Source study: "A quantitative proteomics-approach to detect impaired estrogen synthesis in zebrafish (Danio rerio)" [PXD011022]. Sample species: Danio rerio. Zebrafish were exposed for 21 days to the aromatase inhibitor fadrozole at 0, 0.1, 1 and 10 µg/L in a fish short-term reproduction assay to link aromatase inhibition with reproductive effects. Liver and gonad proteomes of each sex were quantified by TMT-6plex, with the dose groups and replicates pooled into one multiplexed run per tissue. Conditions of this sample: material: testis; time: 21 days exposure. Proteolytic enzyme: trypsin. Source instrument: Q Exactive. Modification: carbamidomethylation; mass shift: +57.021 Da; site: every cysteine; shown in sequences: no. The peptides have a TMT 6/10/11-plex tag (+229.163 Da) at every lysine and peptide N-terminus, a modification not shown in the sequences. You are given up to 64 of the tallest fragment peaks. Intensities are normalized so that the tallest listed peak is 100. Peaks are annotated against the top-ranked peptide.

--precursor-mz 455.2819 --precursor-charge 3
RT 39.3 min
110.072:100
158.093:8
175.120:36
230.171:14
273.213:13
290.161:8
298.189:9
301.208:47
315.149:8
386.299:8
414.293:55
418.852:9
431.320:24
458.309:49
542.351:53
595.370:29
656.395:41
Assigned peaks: 175.12 y1, 458.31 y4, 595.37 y5, 298.19 y5 2+, 301.21 b1, 414.29 b2, 542.35 b3, 656.40 b4, 158.09 y1-NH3, 273.21 a1, 386.30 a2, 110.07 imm H, 230.17 intact tag
Candidates, best first: {"ALQNLHGLLR": "99%"}
Mods: only the fixed ones
Theoretical neutral mass: 1362.8299 Da
Precursor error: -4.4 ppm
Matched intensity: 90%
Backbone bonds with an ion: 7 of 9
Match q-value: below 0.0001